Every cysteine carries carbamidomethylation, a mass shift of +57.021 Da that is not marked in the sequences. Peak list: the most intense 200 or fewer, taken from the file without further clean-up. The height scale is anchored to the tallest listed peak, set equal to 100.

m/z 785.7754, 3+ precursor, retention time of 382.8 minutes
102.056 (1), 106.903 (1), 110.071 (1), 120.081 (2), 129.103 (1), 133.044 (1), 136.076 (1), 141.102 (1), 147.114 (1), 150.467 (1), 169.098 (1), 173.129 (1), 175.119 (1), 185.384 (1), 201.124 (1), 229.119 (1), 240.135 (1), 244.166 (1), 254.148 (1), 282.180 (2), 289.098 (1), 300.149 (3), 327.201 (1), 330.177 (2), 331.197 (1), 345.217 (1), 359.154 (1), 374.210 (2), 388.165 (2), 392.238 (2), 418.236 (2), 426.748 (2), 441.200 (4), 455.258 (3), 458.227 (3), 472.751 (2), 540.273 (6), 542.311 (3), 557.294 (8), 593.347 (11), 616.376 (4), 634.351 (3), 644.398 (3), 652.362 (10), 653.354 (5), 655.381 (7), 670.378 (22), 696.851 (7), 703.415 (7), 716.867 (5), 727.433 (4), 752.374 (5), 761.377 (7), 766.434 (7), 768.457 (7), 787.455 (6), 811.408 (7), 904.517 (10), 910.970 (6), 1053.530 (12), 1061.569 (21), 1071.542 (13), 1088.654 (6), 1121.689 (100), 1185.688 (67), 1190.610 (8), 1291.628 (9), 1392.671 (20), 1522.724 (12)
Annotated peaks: 102.06 [Imm-E], 129.10 [y1-H2O], 133.04 [Imm-C(cam)], 141.10 [internal PA-CO], 147.11 [y1], 169.10 [internal PA], 173.13 [internal LS-CO], 201.12 [internal LS], 229.12 [internal EV], 244.17 [y2], 282.18 [internal PAL], 289.10 [internal CGA], 331.20 [y3], 359.15 [b3], 374.21 [internal LLM[+15.9949]], 388.17 [internal CGAV], 418.24 [y4], 441.20 [b4-NH3], 458.23 [b4], 540.27 [b5-NH3], 557.29 [b5], 593.35 [y11++], 644.40 [y6], 652.36 [b6-H2O], 653.35 [b6-NH3], 655.38 [internal PALLM[+15.9949]L], 670.38 [b6], 727.43 [y7-CH4SO], 766.43 [b7-NH3], 904.52 [y8], 1053.53 [b10-H2O], 1071.54 [b10], 1088.65 [y10], 1121.69 [y11-CH4SO], 1185.69 [y11]
Best candidate: QTEVVILCGAVPALLM[+15.9949]LLSSPK, probability 99%
PTMs: oxidation on M16
Molecular formula: C105H183N25O31S2
Monoisotopic mass: 2354.2953 Da
Cleavages seen: 13 of 21
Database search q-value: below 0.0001
Protein match: Importin subunit alpha (BN1205_056000, A0A0F7UQ95)
Residues: 331-352
Order taken from the database: Q1-E3, L7-A10, A13-L14, L15-M16

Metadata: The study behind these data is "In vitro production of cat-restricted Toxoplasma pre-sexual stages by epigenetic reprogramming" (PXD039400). The study's record names Homo sapiens and Toxoplasma gondii RH. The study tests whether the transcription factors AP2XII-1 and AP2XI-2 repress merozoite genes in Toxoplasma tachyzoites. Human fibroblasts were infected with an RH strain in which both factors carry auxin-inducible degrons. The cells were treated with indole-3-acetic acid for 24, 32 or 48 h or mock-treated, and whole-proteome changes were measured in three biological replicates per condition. Protease for the digest: trypsin. Spectra from Q Exactive HF.